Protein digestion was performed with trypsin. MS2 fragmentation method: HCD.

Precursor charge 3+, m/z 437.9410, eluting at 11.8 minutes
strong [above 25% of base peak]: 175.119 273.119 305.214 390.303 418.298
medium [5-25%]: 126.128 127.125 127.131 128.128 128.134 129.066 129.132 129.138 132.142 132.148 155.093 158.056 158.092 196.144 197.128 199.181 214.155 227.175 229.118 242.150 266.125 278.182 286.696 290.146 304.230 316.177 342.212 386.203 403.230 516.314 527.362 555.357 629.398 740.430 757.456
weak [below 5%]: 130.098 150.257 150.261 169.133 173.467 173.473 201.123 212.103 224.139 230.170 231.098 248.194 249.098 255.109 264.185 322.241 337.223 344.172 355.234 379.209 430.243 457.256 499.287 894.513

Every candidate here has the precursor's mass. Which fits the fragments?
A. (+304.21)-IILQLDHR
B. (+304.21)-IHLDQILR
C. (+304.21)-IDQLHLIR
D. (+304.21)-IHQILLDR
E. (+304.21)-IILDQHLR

Answer D: (+304.21)-IHQILLDR.

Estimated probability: 0.99
Fragment ions:
  158.092 y1-NH3
  175.119 y1
  199.181 internal-IL-CO
  201.123 internal-LD-CO
  214.155 internal-QI-CO
  227.175 internal-IL
  229.118 internal-LD
  242.150 internal-QI
  266.125 internal-HQ
  273.119 y2-NH3
  278.182 b2++
  290.146 y2
  305.214 cleaved tag
  342.212 b3++
  355.234 internal-QIL
  379.209 internal-HQI
  386.203 y3-NH3
  390.303 a1
  403.230 y3
  418.298 b1
  499.287 y4-NH3
  516.314 y4
  527.362 a2
  555.357 b2
  629.398 y5
  740.430 y6-NH3
  757.456 y6
  894.513 y7